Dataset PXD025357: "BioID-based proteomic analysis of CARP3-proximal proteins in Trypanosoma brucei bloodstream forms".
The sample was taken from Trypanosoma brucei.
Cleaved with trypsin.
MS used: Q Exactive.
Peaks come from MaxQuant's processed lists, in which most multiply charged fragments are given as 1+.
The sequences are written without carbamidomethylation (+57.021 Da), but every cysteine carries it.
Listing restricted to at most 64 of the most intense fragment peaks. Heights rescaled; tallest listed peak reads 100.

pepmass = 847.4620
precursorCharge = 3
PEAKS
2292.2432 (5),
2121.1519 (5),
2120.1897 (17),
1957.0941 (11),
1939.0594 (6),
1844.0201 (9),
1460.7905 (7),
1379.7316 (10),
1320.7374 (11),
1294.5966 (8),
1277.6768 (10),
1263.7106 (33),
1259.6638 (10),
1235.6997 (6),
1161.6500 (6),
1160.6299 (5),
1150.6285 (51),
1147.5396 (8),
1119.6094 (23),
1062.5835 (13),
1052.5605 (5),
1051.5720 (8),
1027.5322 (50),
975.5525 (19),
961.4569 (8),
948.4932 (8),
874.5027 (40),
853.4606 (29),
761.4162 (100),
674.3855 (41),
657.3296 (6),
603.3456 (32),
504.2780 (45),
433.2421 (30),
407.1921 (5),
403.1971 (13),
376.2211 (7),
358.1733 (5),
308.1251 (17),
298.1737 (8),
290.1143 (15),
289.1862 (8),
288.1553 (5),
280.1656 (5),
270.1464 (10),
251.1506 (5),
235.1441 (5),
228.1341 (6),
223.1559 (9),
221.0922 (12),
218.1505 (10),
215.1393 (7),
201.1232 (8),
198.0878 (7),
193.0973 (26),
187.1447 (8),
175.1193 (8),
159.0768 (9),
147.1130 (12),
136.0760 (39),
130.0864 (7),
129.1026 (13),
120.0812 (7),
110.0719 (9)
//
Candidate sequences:
  GYSLYLRPTVIGTGSTLSAVAGSAAK: confident
Modified residues: none; Chemical formula: C113H186N30O36; Theoretical neutral mass: 2539.3646 Da; Intensity explained: 77%; Bonds covered: 23 of 25; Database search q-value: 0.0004; From protein: Branched-chain amino acid aminotransferase, putative (30M24.285, Q586R0); Residues: 135-160; Protein's organism: Trypanosoma brucei; Order taken from the database: G1-Y2, P8-T9
Interpreted peaks: 147.1130 is y_1 | 218.1505 is y_2 | 289.1862 is y_3 | 376.2211 is y_4 | 433.2421 is y_5 | 504.2780 is y_6 | 603.3456 is y_7 | 674.3855 is y_8 | 761.4162 is y_9 | 874.5027 is y_10 | 975.5525 is y_11 | 1062.5835 is y_12 | 1119.6094 is y_13 | 1277.6768 is y_15 | 1844.0201 is y_20 | 1957.0941 is y_21 | 2120.1897 is y_22 | 221.0922 is b_2 | 308.1251 is b_3 | 853.4606 is b_7 | 1051.5720 is b_9 | 1150.6285 is b_10 | 1263.7106 is b_11 | 1320.7374 is b_12 | 129.1026 is y_1-H2O | 130.0864 is y_1-NH3 | 201.1232 is y_2-NH3 | 1259.6638 is y_15-H2O | 290.1143 is b_3-H2O | 403.1971 is b_4-H2O | 1460.7905 is b_14-H2O | 193.0973 is a_2 | 159.0768 is internal-GT | 187.1447 is internal-TL-CO | 215.1393 is internal-TL | 228.1341 is internal-VAG | 136.0760 is immonium Y